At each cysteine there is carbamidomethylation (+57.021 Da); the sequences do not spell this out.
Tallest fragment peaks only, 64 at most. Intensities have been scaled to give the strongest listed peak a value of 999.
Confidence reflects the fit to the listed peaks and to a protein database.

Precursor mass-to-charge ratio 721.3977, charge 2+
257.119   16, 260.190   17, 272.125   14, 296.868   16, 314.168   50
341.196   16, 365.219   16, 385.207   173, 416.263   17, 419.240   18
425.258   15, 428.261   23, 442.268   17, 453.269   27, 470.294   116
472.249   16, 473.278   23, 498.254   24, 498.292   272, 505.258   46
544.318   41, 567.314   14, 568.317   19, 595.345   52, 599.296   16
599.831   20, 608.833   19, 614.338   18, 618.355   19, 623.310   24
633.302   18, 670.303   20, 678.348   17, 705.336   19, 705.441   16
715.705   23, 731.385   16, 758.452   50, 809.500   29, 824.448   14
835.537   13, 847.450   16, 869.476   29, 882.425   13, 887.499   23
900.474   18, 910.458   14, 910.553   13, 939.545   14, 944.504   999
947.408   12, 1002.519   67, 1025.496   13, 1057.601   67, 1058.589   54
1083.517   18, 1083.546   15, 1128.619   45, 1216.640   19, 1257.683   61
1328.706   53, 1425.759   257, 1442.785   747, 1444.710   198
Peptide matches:
#1 LAEALPK[+86.0368]QSVDGK [good, 85%]
#2 anything else [speculative, 15%]
Mods: hydroxyisobutyrylation on K7 | Theoretical neutral mass: 1440.7824 Da | Mass error: -1.1 ppm | Matched intensity: 47% | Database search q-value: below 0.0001 | Precursor neutral mass: 1440.781 Da | Order taken from the database: K7-Q8, S9-K13
Explained peaks:
272.125 → internal AEA
314.168 → b3
385.207 → b4
470.294 → a5
498.292 → b5
505.258 → y5
595.345 → b6
847.450 → y7
944.504 → y8
1057.601 → y9
1128.619 → y10
1257.683 → y11
1328.706 → y12

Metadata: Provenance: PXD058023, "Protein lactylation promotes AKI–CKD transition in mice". Source organism: Mus musculus. The sample: material: kidney. Digestion of the proteins employed trypsin. MS used: timsTOF Pro. The peak lists were processed by MaxQuant, which moves fragments of known charge to their 1+ m/z.